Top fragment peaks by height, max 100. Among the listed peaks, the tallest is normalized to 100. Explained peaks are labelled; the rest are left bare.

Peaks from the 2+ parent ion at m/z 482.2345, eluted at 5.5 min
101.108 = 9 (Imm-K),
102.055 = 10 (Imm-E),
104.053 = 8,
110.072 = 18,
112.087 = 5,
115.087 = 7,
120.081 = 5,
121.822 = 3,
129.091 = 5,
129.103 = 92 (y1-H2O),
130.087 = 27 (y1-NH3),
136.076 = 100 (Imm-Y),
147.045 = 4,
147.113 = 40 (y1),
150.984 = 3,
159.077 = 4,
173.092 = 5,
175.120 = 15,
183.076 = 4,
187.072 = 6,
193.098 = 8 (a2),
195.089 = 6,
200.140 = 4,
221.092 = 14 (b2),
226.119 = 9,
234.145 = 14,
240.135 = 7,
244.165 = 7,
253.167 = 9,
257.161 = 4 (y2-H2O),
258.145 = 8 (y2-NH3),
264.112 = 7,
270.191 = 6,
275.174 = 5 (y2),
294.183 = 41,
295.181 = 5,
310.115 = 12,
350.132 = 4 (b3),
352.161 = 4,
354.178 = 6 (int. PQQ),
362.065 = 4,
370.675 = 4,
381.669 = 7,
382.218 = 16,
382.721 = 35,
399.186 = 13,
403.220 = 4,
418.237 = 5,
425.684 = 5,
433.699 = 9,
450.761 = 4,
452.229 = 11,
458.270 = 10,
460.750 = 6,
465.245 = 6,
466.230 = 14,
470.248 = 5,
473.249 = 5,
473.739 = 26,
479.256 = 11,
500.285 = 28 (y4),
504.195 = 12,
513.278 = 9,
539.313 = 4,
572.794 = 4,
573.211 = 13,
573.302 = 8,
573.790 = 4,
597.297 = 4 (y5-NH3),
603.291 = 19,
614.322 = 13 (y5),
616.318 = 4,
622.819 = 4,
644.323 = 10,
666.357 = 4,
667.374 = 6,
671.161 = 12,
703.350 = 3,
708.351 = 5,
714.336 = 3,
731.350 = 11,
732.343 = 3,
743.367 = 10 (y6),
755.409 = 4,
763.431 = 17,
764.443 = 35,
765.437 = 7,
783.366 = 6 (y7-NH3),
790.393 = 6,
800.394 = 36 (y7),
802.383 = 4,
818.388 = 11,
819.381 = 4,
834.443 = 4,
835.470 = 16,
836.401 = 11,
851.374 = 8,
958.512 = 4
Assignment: YGENPQQK (0.99)
Mods: none
Monoisotopic mass: 962.4458 Da
Backbone bonds with an ion: 6 of 7
Protein match: Bifunctional purine biosynthesis protein PurH (purH, A0A8S0VWK8)
Location: 215-222
Observed mass: 962.454 Da
Residues the ladder does not order: P5-Q6

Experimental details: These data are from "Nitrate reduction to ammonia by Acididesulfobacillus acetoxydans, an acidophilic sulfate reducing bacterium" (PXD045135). The biological material was derived from Acididesulfobacillus acetoxydans. The sample: strain: DSM 29876; material: cells; medium: anoxic basal medium with glycerol and yeast extract; time: mid-exponential phase; treatment: sulfate as electron acceptor (20 mM sulfate). The sample was digested using trypsin. Fragmentation: HCD; instrument: Orbitrap Exploris 480.